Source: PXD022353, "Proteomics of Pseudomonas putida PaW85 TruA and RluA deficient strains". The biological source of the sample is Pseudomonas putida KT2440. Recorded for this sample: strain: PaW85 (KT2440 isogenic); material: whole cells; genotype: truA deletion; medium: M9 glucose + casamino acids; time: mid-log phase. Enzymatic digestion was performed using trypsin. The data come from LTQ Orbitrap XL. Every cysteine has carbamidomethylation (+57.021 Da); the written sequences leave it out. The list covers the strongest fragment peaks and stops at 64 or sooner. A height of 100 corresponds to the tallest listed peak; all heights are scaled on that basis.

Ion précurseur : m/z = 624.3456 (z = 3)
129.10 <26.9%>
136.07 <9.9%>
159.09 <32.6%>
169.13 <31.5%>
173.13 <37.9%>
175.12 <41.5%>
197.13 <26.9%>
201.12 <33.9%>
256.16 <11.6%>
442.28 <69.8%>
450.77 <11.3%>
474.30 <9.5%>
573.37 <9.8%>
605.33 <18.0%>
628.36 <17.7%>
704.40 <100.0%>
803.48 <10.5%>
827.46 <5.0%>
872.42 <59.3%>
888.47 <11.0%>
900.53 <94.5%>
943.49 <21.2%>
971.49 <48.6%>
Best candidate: ELREWSAVPVMVLSVR [0.90]
Modifications: none
Chemical formula: C84H139N23O23S
Theoretical neutral mass: 1870.0135 Da
Precursor error: +0.8 ppm
Matched intensity: 74%
Bonds covered: 7 of 15
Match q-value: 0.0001
Protein's organism: Pseudomonas putida
Assignments: 175.12 y1, 474.30 y4, 573.37 y5, 704.40 y6, 803.48 y7, 900.53 y8, 450.77 y8(2+), 872.42 b7, 971.49 b8, 169.13 int. VP-CO, 173.13 int. LS-CO, 197.13 int. VP, 201.12 int. LS, 159.09 immonium W